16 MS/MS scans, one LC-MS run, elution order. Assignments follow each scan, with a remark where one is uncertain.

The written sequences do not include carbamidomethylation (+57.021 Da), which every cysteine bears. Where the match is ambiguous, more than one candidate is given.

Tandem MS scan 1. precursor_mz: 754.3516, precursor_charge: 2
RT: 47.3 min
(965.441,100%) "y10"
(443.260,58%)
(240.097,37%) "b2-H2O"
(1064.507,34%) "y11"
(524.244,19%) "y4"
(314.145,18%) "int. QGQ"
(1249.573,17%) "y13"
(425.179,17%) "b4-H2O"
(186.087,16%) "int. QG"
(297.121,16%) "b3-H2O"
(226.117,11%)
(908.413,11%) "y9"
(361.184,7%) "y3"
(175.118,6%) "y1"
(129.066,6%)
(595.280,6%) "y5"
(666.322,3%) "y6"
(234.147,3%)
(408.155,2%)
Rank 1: EQGQVGGGQAAYGER with an M+1 precursor
Estimated probability: 99%
Alternative assignments: none

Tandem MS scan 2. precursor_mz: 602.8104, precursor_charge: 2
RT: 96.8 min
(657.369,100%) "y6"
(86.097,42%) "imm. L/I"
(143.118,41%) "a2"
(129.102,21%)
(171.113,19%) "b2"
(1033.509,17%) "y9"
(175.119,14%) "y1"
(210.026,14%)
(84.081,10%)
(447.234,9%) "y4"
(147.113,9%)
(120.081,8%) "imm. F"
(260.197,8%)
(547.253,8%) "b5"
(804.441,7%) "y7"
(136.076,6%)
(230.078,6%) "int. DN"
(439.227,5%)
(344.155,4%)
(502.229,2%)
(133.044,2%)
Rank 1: AVDNFPISGQR with an M+1 precursor
Estimated probability: 99%
Alternative assignments: none

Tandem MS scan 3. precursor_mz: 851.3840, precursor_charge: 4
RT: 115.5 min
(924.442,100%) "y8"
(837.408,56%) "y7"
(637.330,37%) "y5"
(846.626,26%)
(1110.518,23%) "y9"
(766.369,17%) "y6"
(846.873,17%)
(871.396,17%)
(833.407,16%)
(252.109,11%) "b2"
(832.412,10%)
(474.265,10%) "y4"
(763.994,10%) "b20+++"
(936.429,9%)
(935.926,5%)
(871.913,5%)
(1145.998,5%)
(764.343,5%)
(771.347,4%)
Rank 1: HNAEGEYNRETKDDVTTTNNWSAEYALDR with an M+3 precursor
Estimated probability: 60%
Alternative assignments: HNAEGEYNRETKDDVTTTNN[+0.9840]WSAEYALDR with an M+2 precursor [10%]; HNAEGEYNRETKDDVTTTN[+0.9840]NWSAEYALDR with an M+2 precursor [10%]; HNAEGEYN[+0.9840]RETKDDVTTTNNWSAEYALDR with an M+2 precursor [5%]

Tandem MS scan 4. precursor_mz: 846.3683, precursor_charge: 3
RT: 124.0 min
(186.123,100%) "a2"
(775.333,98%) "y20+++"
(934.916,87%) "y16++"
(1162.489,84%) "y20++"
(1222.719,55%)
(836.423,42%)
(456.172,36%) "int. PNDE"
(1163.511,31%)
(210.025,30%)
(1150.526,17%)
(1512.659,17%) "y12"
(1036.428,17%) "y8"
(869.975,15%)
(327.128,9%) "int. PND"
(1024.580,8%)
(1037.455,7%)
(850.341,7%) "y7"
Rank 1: NVPNDEPGMAPHEIWSN[+0.9840]ESQER
Estimated probability: 40%
Alternative assignments: NVPNDEPGMAPHEIWSNESQ[+0.9840]ER [15%]

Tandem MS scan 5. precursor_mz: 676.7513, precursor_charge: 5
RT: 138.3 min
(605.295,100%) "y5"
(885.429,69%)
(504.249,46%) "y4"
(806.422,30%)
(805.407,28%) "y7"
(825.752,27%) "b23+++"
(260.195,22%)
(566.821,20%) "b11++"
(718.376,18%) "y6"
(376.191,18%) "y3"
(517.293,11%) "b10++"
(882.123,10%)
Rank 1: AIKHGAVLENVVINDAKHADYTDVSLTQNSR with an M+1 precursor
Estimated probability: 30%
Alternative assignments: AIKHGAVLENVVLDANKHADYTDVSLTQNSR with an M+1 precursor [30%]; AIKHGAVLENVVLDAN[+0.9840]KHADYTDVSLTQNSR [25%]

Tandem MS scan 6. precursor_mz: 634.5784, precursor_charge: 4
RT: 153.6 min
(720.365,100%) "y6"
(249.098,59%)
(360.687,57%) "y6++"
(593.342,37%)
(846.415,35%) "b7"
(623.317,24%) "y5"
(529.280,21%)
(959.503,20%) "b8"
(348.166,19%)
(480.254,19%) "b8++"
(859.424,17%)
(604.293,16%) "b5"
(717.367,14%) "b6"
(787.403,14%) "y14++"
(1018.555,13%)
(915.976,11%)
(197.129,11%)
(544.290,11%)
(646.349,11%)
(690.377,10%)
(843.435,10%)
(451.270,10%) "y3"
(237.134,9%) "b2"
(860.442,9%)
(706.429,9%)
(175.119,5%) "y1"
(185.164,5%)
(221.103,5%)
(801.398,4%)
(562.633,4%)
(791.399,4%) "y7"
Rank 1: VHGYFIELPTKQAEQAPGDYIR with an M+3 precursor
Estimated probability: 90%
Alternative assignments: none

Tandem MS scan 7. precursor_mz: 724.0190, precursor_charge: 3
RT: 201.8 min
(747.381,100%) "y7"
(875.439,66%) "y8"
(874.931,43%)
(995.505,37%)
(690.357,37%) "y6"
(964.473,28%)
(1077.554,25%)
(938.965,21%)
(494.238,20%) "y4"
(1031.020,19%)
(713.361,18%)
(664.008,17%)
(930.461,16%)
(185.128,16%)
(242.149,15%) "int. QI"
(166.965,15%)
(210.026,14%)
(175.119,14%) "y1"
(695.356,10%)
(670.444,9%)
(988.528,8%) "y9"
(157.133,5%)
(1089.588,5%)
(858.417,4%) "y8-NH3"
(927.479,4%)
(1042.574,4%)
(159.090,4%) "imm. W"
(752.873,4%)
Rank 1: FATFWVEDGQIQGPVSTMR with an M+1 precursor
Estimated probability: 60%
Alternative assignments: FATFWVENGEIQGPVSTMR with an M+1 precursor [25%]

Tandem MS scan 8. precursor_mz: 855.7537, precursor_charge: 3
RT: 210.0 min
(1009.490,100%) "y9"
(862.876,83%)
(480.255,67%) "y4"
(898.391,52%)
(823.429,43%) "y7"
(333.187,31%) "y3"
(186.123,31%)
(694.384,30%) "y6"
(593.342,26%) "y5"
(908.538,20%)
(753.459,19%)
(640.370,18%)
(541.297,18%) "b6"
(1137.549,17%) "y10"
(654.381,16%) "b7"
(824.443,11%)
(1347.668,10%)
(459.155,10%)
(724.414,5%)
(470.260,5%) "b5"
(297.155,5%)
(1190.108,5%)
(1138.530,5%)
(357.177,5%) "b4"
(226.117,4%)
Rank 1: LADGIALVAPM[+15.9949]DDEQGEETIFSAR with an M+1 precursor
Estimated probability: 90%
Alternative assignments: none

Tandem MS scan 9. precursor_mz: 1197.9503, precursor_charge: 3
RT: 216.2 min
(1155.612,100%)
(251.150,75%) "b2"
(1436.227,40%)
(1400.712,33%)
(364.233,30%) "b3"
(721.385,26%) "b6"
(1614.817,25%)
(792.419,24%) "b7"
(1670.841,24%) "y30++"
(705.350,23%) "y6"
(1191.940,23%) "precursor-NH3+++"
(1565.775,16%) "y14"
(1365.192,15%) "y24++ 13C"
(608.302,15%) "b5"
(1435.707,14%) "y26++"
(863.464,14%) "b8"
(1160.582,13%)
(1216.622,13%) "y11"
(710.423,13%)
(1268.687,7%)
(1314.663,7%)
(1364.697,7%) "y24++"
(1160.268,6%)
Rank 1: LHLDELAATSLETLKLNYPDHPSLVDGEFQPK with an M+1 precursor
Estimated probability: 70%
Alternative assignments: LHLDELAATSLETLKLN[+0.9840]YPDHPSLVDGEFQPK [15%]; LHLDELAATSLETLKLNYPDHPSLVDGQFEPK with an M+1 precursor [5%]

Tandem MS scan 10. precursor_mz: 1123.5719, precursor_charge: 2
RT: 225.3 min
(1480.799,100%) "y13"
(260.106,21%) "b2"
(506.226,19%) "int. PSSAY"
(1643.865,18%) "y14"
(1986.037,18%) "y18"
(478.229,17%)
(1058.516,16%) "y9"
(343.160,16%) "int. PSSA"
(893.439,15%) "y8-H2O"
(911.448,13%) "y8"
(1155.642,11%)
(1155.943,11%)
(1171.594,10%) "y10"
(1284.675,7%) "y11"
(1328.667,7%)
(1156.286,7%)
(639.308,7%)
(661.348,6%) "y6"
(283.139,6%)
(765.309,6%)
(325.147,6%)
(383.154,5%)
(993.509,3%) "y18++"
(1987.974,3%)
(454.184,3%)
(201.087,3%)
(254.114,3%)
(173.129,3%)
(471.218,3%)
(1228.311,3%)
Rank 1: MQPSSAYPVLLFSYGTLQDK with an M+1 precursor
Estimated probability: 90%
Alternative assignments: none

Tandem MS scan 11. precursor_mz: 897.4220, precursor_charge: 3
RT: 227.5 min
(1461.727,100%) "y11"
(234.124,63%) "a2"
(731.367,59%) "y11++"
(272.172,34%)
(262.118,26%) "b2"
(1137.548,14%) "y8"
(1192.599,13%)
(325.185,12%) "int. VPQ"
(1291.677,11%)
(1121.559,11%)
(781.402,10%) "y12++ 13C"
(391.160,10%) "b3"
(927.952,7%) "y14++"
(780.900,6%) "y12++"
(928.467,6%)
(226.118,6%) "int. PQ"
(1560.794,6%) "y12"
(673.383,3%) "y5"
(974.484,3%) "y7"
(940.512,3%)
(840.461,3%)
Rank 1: NFEDSELMYVPQVYWDLCRPK with an M+1 precursor
Estimated probability: 90%
Alternative assignments: none

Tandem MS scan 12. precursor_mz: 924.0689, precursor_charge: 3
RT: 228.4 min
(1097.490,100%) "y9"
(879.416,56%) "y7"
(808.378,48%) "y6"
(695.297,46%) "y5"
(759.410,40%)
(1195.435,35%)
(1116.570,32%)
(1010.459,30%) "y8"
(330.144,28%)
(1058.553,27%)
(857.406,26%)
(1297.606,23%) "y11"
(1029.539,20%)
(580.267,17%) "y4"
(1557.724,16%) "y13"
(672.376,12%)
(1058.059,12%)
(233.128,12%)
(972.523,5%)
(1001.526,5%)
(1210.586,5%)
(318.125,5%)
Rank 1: M[+15.9949]WSAACSSGQEPYSISMAIDEFER with an M+2 precursor
Estimated probability: 90%
Alternative assignments: none

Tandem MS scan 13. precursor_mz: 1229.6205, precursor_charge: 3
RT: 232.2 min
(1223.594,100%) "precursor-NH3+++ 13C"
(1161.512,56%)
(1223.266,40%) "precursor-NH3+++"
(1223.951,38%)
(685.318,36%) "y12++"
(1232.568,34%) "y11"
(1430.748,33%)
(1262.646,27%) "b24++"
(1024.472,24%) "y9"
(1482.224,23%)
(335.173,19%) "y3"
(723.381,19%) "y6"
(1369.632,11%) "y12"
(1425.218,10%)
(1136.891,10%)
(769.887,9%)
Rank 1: VIRVPEEVGGPGANYVFLSSMIHAHADDLFQGMK with an M+2 precursor
Estimated probability: 60%
Alternative assignments: none

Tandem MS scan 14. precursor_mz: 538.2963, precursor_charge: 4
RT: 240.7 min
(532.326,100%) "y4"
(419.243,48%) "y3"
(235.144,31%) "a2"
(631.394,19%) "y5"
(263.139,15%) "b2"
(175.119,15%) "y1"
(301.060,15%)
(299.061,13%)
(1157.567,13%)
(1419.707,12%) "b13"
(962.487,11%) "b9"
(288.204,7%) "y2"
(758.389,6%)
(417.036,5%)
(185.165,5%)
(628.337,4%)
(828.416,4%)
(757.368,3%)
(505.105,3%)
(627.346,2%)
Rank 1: VYTDLAEGLKDVDVVIMLR with an M+1 precursor
Estimated probability: 90%
Alternative assignments: none

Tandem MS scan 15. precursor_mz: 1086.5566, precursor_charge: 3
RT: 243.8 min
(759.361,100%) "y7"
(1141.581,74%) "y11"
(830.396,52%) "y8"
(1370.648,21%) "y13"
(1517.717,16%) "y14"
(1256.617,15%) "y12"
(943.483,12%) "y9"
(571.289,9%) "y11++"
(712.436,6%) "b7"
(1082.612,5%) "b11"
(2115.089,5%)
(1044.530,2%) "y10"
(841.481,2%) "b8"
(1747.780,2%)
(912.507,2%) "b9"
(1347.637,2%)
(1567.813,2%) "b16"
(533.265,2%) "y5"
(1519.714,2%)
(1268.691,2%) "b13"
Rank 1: TKGQIALEAGLGELADGLFNDPTLAPESEAAR with an M+3 precursor
Estimated probability: 90%
Alternative assignments: none

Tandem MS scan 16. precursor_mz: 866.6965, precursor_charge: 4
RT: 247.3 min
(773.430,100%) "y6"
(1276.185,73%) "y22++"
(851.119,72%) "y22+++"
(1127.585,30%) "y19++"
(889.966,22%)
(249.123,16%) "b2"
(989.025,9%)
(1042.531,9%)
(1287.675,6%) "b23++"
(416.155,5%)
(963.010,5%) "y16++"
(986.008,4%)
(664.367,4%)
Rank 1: FTDETFGLPTVTDILQELDKPGRDPRPEFK with an M+2 precursor
Estimated probability: 60%
Alternative assignments: none

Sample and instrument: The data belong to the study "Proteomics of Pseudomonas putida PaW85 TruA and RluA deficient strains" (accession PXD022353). Taxon: Pseudomonas putida KT2440. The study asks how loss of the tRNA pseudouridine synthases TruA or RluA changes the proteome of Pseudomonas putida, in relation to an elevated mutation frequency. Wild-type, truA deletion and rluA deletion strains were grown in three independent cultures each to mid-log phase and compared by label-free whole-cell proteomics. Digestion was done with trypsin. Measurements were performed with LTQ Orbitrap XL as the instrument.